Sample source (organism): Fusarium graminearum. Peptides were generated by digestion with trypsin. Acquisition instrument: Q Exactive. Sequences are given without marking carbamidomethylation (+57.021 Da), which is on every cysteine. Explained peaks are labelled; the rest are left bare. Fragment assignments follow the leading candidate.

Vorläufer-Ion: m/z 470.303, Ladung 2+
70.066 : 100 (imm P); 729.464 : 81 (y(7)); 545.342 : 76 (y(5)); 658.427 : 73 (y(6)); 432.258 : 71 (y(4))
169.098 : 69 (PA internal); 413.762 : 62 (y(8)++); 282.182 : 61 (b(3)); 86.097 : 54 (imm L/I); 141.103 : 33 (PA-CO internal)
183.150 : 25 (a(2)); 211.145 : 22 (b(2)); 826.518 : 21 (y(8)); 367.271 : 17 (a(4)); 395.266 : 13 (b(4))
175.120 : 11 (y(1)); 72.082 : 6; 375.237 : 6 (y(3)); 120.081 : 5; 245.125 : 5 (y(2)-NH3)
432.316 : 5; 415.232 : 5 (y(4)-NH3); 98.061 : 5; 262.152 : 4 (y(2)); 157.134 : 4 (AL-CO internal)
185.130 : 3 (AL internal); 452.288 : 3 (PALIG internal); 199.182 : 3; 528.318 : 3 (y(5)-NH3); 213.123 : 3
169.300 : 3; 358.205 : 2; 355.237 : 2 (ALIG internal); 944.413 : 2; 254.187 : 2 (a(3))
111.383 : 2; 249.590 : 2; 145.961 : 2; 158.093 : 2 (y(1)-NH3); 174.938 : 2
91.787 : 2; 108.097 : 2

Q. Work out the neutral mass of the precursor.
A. 938.591 Da, found by subtracting 1.00728 from the m/z and multiplying the difference by 2.

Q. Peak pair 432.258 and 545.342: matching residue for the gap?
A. Delta = 113.084; match: leucine or isoleucine (L/I) (residue mass 113.084).

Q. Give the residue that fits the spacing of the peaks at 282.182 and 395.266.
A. The residue matching the gap of 113.084 is leucine or isoleucine (L/I), residue mass 113.084.

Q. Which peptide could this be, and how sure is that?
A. LPALIGLSR (0.99)

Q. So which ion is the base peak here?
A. Identity of m/z 70.066: imm P - the immonium ion of proline.

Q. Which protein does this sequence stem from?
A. Methylglutaconyl-CoA hydratase (FUG_LOCUS356046, A0A4E9EBS7, Gibberella zeae), residues 199 to 207.